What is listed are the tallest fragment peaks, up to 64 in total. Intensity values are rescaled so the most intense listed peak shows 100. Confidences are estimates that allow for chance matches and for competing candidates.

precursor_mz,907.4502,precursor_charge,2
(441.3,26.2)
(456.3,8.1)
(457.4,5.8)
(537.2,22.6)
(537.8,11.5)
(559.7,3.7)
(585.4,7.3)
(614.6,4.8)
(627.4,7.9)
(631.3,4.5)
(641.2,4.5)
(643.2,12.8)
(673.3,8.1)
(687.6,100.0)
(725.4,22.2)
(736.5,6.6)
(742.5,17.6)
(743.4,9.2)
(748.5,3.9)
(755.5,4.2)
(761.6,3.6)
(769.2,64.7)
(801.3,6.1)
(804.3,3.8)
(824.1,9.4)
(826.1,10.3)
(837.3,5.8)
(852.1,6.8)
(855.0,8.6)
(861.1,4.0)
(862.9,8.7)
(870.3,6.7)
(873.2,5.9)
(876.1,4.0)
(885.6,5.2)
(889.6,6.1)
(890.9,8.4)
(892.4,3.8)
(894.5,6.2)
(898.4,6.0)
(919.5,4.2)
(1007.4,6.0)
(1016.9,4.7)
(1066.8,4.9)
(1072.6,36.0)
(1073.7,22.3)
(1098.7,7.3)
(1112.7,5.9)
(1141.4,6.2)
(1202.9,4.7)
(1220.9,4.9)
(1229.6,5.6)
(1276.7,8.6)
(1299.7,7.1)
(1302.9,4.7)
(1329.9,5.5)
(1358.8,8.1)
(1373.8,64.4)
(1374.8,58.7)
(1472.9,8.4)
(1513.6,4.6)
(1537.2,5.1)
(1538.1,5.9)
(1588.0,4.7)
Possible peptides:
* NYYPGFPQVYEPLRA: 0.99
Explained intensity: 64% | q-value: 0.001 | Source protein: Inosineuridine preferring nucleoside hydrolase family protein (ACA1_101060, L8GG65) | Species: Acanthamoeba castellanii | Precursor neutral mass: 1812.886 Da | Cleavage: one end was not made by the enzyme
Fragment ions: y(4) (456.3) | y(5) (585.4) | y(6) (748.5) | y(9) (1072.6) | y(9) 2+ (537.2) | y(11) (1276.7) | y(12) (1373.8) | y(12) 2+ (687.6) | y(13) 2+ (769.2) | b(3) (441.3) | b(6) (742.5) | b(10) (1229.6) | b(11) (1358.8) | b(14) 2+ (862.9) | b(6)-NH3 (725.4) | b(6) isotope (743.4) | y(9) isotope (1073.7) | y(12) isotope (1374.8)

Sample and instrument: The biological source of the sample is Acanthamoeba castellanii. Conditions of this sample: strain: ATCC 30010; material: extracellular vesicles from culture supernatant; medium: PYG medium (proteose peptone yeast extract glucose); extract: exosome-like vesicle protein, trypsin digest, desalted. For digestion, trypsin was used. Acquisition details: instrument LTQ Orbitrap, fragmentation CID. Fragment tolerance: 0.5 m/z.